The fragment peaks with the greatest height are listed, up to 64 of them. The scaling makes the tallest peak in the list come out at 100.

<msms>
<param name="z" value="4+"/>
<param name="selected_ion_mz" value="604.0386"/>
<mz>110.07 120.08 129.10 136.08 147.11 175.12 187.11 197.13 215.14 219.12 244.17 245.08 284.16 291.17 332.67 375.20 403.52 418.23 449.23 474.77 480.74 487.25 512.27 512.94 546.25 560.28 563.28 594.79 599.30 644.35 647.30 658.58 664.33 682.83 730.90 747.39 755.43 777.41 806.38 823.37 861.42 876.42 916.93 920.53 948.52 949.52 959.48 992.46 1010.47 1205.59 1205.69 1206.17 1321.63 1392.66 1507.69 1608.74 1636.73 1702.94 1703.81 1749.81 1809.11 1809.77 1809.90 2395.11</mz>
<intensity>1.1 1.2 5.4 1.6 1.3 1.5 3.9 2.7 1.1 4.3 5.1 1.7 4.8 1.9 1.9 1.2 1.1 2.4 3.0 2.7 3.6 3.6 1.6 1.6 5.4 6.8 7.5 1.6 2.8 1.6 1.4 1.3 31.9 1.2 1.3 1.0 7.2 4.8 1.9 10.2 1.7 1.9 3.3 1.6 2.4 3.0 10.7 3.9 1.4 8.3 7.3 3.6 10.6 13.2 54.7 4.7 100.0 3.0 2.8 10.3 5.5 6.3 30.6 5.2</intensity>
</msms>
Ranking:
  (+57.02)-RHAEQERDELADEITNSASGK: 0.65
  something else: 0.35
Marked peaks: 147.11 is y1+; 291.17 is y3+; 449.23 is y5+; 563.28 is y6+; 664.33 is y7+; 332.67 is y7++; 777.41 is y8+; 1205.59 is y12+; 403.52 is b9+++; 1321.63 is b10+; 1392.66 is b11+; 1507.69 is b12+; 1636.73 is b13+; 546.25 is b13+++; 1749.81 is b14+; 129.10 is y1-H2O+; 187.11 is y2-NH3+; 647.30 is y7-NH3+; 594.79 is y12-NH3++; 916.93 is b15-H2O++; 1608.74 is a13+; 197.13 is internal-IT-H2O; 215.14 is internal-IT; 245.08 is internal-DE; 110.07 is immonium H

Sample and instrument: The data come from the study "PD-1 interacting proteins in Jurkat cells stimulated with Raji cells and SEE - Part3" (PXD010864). The analysed material came from Homo sapiens. Proteolysis was carried out with trypsin. Instrument | Orbitrap Fusion Lumos. Note that fragments of known charge are reported as if singly charged.